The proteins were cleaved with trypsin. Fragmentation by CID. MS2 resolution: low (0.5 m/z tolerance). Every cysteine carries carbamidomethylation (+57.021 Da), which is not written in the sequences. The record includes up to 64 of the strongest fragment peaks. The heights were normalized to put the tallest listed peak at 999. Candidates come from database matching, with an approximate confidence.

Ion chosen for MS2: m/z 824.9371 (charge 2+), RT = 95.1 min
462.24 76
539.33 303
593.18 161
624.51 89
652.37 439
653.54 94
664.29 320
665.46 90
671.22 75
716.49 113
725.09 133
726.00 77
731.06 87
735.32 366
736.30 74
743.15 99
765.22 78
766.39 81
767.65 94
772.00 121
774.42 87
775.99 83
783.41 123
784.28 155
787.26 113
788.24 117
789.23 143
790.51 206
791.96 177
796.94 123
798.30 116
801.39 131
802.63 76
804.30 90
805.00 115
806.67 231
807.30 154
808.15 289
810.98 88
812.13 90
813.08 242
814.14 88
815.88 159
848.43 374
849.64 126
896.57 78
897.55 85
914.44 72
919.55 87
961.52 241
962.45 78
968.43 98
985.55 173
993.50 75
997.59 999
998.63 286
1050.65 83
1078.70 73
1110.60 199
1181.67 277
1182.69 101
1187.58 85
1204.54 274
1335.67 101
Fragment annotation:
* 462.24 = y4
* 593.18 = y5
* 664.29 = y6
* 665.46 = y6 13C
* 671.22 = b6-NH3
* 725.09 = y13++
* 735.32 = y7
* 736.30 = y7 13C
* 783.41 = b7-H2O
* 784.28 = b7-NH3
* 801.39 = b7
* 815.88 = prec-H2O++
* 848.43 = y8
* 896.57 = b8-H2O
* 914.44 = b8
* 961.52 = y9
* 962.45 = y9 13C
* 968.43 = b9-NH3
* 985.55 = b9
* 1187.58 = b11
* 1204.54 = y11
* 1335.67 = y12
Putative peptide: ISLMNEILAAMDTVK
ID confidence: firm, 99%
Elemental formula: C71H125N17O23S2
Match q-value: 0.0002
Residues the ladder does not order: I1-S2, N5-E6, D12-K15